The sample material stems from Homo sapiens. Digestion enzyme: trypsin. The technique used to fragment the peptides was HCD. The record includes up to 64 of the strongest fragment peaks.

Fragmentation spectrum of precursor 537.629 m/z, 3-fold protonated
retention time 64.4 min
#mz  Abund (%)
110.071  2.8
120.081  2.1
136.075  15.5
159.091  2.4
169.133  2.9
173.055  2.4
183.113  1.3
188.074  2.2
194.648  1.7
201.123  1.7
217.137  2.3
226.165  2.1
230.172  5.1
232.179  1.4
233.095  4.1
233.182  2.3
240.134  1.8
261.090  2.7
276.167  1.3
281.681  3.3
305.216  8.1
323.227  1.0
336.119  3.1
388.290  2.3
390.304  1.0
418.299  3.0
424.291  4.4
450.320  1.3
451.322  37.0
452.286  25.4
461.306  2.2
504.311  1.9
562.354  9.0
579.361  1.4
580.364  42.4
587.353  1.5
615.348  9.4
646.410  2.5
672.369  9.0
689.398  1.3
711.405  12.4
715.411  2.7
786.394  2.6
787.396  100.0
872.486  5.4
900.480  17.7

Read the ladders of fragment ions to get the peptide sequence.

The neutral mass of the precursor (m/z 537.629, 3+) is 1609.865 Da.

Here is the y series, read from the C-terminus and starting from water plus a proton (19.018):
y1 451.322: +432.304 = K(+304.21)
y2 580.364: +129.042 = E
y3 711.405: +131.041 = M
What remains between the final y ion and the whole peptide (MH+)? 899.47 = a gap that this step does not resolve

Here is the b series, read from the N-terminus and starting from a proton (1.007):
b1 452.286: +451.279 = F with the terminal +304.21
b2 615.348: +163.062 = Y
b3 672.369: +57.021 = G
b4 787.396: +115.027 = D
b5 900.480: +113.084 = L/I
Beyond the last b ion, up to the whole peptide (MH+, less water): 692.38 = a gap that this step does not resolve

Answer: the peptide is (tmtpro)-FYGDLMEK(tmtpro), with calculated mass 1609.867 Da. The masses do not tell L from I, so that choice is not read from the ladders.

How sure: high, 99%
Fragment annotation: 120.08 (immonium F); 136.08 (immonium Y); 173.06 (internal GD); 226.17 (y1++); 233.10 (internal ME-CO); 261.09 (internal ME); 281.68 (y2-H2O++); 305.22 (whole tag); 336.12 (internal YGD); 424.29 (a1); 451.32 (y1); 452.29 (b1); 562.35 (y2-H2O); 580.36 (y2); 587.35 (a2); 615.35 (b2); 672.37 (b3); 711.41 (y3); 787.40 (b4); 872.49 (a5); 900.48 (b5)